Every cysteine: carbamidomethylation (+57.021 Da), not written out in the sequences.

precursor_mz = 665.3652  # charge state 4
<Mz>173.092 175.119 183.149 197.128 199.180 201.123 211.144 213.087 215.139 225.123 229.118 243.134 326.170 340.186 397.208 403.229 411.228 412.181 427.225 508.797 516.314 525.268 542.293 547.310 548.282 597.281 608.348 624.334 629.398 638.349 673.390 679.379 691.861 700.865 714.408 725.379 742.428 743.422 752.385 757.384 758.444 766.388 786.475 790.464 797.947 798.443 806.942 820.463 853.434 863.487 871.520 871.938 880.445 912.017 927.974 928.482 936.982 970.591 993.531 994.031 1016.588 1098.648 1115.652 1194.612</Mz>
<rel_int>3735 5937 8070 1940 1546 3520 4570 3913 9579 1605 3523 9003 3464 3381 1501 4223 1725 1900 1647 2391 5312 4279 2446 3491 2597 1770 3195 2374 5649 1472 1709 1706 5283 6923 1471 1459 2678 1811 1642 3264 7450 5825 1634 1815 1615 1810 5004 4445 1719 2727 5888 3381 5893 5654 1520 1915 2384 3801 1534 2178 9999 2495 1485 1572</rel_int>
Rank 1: EVISHIGPRPEANMVELLKENGLL
Match probability: 90%
Next best: none close
PTMs: none
Formula: C117H196N32O36S
Calculated monoisotopic mass: 2657.4211 Da
Precursor error: +4.0 ppm
Backbone bonds with an ion: 7 of 23
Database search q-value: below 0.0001
Species: Ruegeria pomeroyi
Observed mass: 2657.432 Da
Residues whose order the peaks leave open: E1-V2, I3-I6, G7-N13, V15-E16, K19-L24
Explained peaks:
y6 673.39
y7 786.48
b2 229.12
b6 679.38
b6^2 340.19
b13^2 700.87
b14^2 766.39
b16^2 880.45
b17^2 936.98
b18^2 993.53
b4-H2O 411.23
b5-H2O 548.28
b13-H2O^2 691.86
b14-H2O^2 757.38
b16-NH3^2 871.94
b17-H2O^2 927.97
b17-NH3^2 928.48
a2 201.12
int PEAN 412.18
b18^2+i 994.03
Probably mixed in: TAPLEAADKQVLELLLDR/3 at m/z 665.71, with b2 173.09, y1 175.12, y3 403.23, y4 516.31, y5 629.40, y6 758.44, y7 871.52, y8 970.59, y9 1098.65

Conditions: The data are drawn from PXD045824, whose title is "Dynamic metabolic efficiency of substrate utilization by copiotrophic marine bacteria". Species in the dataset: Alteromonas macleodii and Ruegeria pomeroyi DSS-3. Experimental condition: strain: DSS-3; material: cells; medium: glucose + acetate. Proteins were digested with trypsin. Acquisition instrument: Orbitrap Fusion.